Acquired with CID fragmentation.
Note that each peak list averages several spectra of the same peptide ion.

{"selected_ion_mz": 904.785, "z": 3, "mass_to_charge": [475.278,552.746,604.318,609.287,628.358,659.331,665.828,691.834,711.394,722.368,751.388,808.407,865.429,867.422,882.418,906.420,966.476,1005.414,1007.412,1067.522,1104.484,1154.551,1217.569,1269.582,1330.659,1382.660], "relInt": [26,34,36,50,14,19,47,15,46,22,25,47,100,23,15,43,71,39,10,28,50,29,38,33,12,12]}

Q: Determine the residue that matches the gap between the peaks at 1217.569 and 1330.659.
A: Observed difference: 113.090. Matching residue: leucine or isoleucine (L/I). Residue mass: 113.084.

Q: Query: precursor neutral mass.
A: It comes to 2711.333 Da, via (m/z − 1.00728) × 3.

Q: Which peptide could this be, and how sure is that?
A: ITGTSQADC[+57.0215]AVLIIDSTTGGFEAGISK (99%)

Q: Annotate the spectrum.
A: 865.429 = y9, 966.476 = y10, 1104.484 = b11, 808.407 = y8, 1005.414 = b10, 1217.569 = b12, 604.318 = y6, 1269.582 = y13, 1154.551 = y12, 1067.522 = y11, 475.278 = y5, 751.388 = y7, 659.331 = b7, 691.834 = y14^2+, 1382.660 = y14, 1330.659 = b13

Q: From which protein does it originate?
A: Elongation factor 1-alpha (EF1A, Q41803), residues 103 to 129.

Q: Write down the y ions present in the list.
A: y5, y6, y7, y8, y9, y10, y11, y12, y13 and y14.

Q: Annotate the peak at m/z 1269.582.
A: Identity of m/z 1269.582: y13 - the last 13 residues (DSTTGGFEAGISK), charge 1+.